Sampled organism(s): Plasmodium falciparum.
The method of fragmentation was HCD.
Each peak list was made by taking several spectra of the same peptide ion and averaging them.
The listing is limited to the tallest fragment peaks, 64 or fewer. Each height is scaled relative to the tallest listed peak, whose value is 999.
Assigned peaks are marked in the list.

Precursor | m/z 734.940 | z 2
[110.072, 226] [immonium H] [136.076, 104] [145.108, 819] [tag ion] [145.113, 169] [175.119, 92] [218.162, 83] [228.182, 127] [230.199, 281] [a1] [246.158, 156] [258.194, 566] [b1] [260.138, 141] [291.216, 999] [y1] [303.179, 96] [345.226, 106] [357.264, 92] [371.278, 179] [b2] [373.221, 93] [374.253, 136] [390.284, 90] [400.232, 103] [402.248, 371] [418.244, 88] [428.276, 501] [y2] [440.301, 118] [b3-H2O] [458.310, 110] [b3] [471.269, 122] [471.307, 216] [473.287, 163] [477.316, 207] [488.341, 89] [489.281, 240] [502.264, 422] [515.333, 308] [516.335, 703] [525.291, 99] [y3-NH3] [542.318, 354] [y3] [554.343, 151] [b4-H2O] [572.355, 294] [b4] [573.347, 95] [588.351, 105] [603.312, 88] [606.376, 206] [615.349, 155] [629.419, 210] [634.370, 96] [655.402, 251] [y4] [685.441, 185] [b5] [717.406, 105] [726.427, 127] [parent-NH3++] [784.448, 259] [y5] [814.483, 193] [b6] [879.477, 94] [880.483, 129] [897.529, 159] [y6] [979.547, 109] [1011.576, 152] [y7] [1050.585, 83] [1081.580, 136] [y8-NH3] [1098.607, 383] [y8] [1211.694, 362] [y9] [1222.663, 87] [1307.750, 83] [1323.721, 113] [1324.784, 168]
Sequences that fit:
#1 [iTRAQ4plex]-IISNIELNHK[iTRAQ4plex] (99%)
PTMs: an iTRAQ 4-plex tag on the N-terminus and an iTRAQ 4-plex tag on K10; Molecular formula: C60[13C]6H113N17[15N]2O18; Calculated mass: 1467.8653 Da